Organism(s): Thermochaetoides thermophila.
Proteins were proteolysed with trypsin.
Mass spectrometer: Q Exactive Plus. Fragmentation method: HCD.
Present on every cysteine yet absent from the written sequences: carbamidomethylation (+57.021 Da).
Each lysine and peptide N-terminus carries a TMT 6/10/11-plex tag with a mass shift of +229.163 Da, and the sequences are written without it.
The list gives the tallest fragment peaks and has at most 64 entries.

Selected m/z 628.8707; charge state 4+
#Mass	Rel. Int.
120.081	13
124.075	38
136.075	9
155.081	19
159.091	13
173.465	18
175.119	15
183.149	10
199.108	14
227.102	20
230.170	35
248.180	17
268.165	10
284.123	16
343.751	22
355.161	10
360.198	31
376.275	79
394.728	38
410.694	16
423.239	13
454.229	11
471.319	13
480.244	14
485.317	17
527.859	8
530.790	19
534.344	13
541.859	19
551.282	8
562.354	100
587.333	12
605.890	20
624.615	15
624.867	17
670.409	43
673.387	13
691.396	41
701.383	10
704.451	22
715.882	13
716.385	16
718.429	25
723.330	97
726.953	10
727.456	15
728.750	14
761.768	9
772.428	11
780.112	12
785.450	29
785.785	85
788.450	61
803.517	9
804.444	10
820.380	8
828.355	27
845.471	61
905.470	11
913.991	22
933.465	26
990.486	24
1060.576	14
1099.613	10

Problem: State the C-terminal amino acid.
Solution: Arginine, written R.

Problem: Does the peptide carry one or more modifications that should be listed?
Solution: None.

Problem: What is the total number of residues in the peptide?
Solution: 15 residues long.

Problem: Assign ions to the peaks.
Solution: 670.409 = b7(2+), 230.170 = tag ion, 360.198 = y3, 718.429 = b12(3+), 913.991 = y13(2+), 343.751 = b2(2+), 605.890 = b6(2+), 530.790 = y7(2+), 541.859 = b5(2+), 624.867 = precursor-17(4+) 13C, 485.317 = b4(2+), 716.385 = y10(2+) 13C, 175.119 = y1, 624.615 = precursor-17(4+), 727.456 = b8(2+) 13C, 728.750 = y14(3+), 1060.576 = y7, 159.091 = imm(W), 715.882 = y10(2+), 587.333 = y8(2+), 772.428 = y11(2+), 905.470 = y13-17(2+), 701.383 = internal PMKD, 726.953 = b8(2+)

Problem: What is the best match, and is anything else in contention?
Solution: VKPWIQEIPMKDANR, near certain, 99%